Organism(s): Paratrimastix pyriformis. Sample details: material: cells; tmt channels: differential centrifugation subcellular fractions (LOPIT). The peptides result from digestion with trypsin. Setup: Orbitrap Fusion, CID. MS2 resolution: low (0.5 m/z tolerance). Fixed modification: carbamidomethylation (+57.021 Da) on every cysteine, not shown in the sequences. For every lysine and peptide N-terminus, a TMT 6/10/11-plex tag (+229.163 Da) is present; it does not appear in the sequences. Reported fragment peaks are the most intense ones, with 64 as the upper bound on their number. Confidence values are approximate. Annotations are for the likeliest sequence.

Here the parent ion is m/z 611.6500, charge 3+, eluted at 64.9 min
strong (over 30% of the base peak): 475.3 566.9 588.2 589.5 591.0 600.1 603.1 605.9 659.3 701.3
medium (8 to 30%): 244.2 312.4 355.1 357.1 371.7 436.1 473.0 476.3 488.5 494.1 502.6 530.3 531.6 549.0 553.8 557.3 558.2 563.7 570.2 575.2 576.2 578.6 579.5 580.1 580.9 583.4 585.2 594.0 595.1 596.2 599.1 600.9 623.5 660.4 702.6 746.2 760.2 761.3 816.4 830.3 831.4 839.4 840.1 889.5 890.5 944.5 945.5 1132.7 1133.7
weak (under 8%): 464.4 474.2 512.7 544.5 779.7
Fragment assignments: 566.9 [b8^2+] | 588.2 [y4] | 605.9 [parent-H2O^3+] | 475.3 [y3] | 659.3 [b4] | 701.3 [y5] | 830.3 [y6 or b12^2+] | 889.5 [b6] | 660.4 [b4 isotope] | 530.3 [b3] | 1132.7 [b8] | 473.0 [y7^2+] | 476.3 [y3 isotope] | 761.3 [b11^2+] | 623.5 [b9^2+] | 1133.7 [b8 isotope] | 944.5 [y7] | 760.2 [b5] | 502.6 [b7^2+]
Candidate: ATQETENEILYHR
Probability: 99%
PTMs: only the fixed ones
Molecular formula: C76[13C]4H126N21[15N]O27
Calculated mass: 1831.9267 Da
Mass error: +0.8 ppm
Explained intensity: 48%
Species: Paratrimastix pyriformis
Neutral mass: 1831.928 Da
Order not fixed by the main ion series: A1-Q3, H12-R13